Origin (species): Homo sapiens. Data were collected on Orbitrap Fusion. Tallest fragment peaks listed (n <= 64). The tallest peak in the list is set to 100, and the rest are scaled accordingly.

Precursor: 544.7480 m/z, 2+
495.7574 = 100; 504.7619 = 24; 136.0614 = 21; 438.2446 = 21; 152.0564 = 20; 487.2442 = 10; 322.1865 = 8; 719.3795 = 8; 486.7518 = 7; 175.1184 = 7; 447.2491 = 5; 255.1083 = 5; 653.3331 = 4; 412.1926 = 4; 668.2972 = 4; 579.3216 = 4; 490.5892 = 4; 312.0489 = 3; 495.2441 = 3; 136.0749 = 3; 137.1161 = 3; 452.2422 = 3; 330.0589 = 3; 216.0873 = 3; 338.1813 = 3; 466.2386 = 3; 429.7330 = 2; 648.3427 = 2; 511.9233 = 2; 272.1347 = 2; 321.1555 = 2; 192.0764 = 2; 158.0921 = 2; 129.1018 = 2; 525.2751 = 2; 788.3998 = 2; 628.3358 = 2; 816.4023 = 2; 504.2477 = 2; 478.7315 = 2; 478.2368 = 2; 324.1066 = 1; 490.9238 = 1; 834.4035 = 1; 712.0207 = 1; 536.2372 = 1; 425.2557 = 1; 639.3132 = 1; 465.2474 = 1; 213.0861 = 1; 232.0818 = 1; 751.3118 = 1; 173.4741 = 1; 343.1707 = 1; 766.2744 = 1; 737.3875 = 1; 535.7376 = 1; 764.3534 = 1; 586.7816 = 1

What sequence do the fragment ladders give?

The neutral mass calculated from the precursor m/z 544.7480 and charge 2+ is 1087.481 Da.

Here is the y series, read from the C-terminus and starting from water plus a proton (19.018):
y1 175.1184: +156.1006 = R
y2 338.1813: +163.0629 = Y
y3 466.2386: +128.0573 = Q
y4 579.3216: +113.0830 = L/I
What is left from the last y ion to MH+: 509.17 = an unassigned stretch

b ladder (N-terminus first), start = proton (1.007):
b2 272.1347: +271.1274 = possibly D + R
b3 343.1707: +71.0360 = A
b 751.3118: +408.1411 = an unassigned stretch
What is left from the last b ion to MH+ less water: 319.17 = possibly R + Y

Joining the ladders at b 343.1707 and y 579.3216: 167.00 = S(+79.97)

So far the sequence reads <271.1274>AS(ph)LQYR, with masses in place of the unread parts. Mass does not tell L from I, so L stands for either.

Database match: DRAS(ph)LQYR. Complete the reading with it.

271.1274 Da is DR, whose residues add up to 271.128.
Its calculated mass is 1087.481 Da, and the precursor gives 1087.481.

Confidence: 99%
Peak labels: imm. Y = 136.0749, y1-NH3 = 158.0921, y1 = 175.1184, b2-NH3 = 255.1083, b2 = 272.1347, y2-NH3 = 321.1555, y2 = 338.1813, b3 = 343.1707, b4-H3PO4 = 412.1926, y7-H3PO4++ = 438.2446, y3 = 466.2386, precursor-H3PO4++ = 495.7574, b5-H3PO4 = 525.2751, precursor-H2O++ = 535.7376, precursor-NH3++ = 536.2372, y4 = 579.3216, y5-H3PO4 = 648.3427, b6-H3PO4 = 653.3331, y6-H3PO4 = 719.3795, b6 = 751.3118, b7-H3PO4 = 816.4023